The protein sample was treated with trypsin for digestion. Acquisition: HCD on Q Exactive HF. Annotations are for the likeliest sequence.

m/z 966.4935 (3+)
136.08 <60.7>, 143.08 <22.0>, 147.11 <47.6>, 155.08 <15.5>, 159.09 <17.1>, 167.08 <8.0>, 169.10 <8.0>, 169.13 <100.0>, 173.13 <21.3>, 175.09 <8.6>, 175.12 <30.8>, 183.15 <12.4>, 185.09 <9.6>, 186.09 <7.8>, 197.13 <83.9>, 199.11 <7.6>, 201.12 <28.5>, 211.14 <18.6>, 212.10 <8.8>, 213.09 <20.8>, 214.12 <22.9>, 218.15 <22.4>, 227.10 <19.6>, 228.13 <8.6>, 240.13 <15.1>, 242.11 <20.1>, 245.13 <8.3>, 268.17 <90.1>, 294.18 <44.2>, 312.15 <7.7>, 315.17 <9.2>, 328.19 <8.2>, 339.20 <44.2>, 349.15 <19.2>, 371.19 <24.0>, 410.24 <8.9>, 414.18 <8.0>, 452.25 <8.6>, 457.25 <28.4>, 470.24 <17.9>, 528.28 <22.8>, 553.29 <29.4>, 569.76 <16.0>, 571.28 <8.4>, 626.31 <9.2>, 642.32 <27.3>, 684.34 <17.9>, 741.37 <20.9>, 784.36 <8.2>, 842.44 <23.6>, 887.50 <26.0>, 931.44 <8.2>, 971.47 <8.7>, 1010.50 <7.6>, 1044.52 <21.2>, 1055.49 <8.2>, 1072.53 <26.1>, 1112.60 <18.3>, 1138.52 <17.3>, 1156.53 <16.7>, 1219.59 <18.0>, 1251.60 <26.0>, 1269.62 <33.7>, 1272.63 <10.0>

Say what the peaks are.
136.08: Y immonium, 143.08: int AA, 147.11: y1, 155.08: b2, 167.08: int PS-H2O, 169.13: int PV-CO, 173.13: int TV-CO, 183.15: int PL-CO, 185.09: int PS, 186.09: int NA, 197.13: int PV, 201.12: int TV, 211.14: int PL, 214.12: a3, 242.11: b3, 268.17: int PVA, 294.18: y2, 315.17: int TVN, 339.20: int PVAA, 349.15: int NAY, 371.19: y6++, 410.24: int PVAAA, 452.25: b5, 457.25: y3, 528.28: y4, 553.29: b6, 642.32: y5, 684.34: b7, 741.37: b8, 842.44: y7, 971.47: y8, 1055.49: b11, 1072.53: y9, 1138.52: b12-H2O, 1156.53: b12, 1219.59: y10, 1251.60: b13-H2O, 1269.62: b13, 1272.63: y11-H2O

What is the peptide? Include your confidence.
{"GPSPLTMGAQDTLPVAAAFTETVNAYFK": "99%"}

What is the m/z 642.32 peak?
That's y5 at m/z 642.32, in other words the last 5 residues (NAYFK), charge 1+.